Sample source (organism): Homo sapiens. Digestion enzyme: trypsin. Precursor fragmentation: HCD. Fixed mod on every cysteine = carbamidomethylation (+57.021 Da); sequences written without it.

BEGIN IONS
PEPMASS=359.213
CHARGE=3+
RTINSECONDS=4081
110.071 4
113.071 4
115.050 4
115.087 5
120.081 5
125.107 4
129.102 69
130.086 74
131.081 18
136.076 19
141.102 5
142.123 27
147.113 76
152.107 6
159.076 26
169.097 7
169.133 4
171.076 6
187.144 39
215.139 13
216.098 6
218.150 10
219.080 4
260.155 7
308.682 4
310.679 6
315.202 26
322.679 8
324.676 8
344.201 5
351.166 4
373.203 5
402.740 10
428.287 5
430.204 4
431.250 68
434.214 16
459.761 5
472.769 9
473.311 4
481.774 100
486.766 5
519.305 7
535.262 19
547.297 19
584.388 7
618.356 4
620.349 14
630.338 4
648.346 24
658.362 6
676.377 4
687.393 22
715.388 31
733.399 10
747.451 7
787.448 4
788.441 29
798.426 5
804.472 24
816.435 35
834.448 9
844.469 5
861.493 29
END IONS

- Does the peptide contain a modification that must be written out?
  No, there is none to report.

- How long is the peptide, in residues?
  It contains 10 residues.

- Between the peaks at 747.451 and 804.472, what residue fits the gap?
  The interval measures 57.021 and matches glycine (G), residue mass 57.021.

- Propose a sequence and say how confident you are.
  ITGGYRLPAK - very strong, 99%

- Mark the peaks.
  147.113 y(1) | 218.150 y(2) | 315.202 y(3) | 428.287 y(4) | 584.388 y(5) | 747.451 y(6) | 804.472 y(7) | 402.740 y(7) 2+ | 861.493 y(8) | 431.250 y(8) 2+ | 481.774 y(9) 2+ | 215.139 b(2) | 648.346 b(6) | 324.676 b(6) 2+ | 129.102 y(1)-H2O | 130.086 y(1)-NH3 | 787.448 y(7)-NH3 | 844.469 y(8)-NH3 | 472.769 y(9)-H2O 2+ | 630.338 b(6)-H2O | 187.144 a(2) | 620.349 a(6) | 115.050 internal GG | 131.081 internal TG-CO | 141.102 internal PA-CO | 159.076 internal TG | 169.097 internal PA | 216.098 internal TGG | 434.214 internal GGYR | 136.076 Imm-Y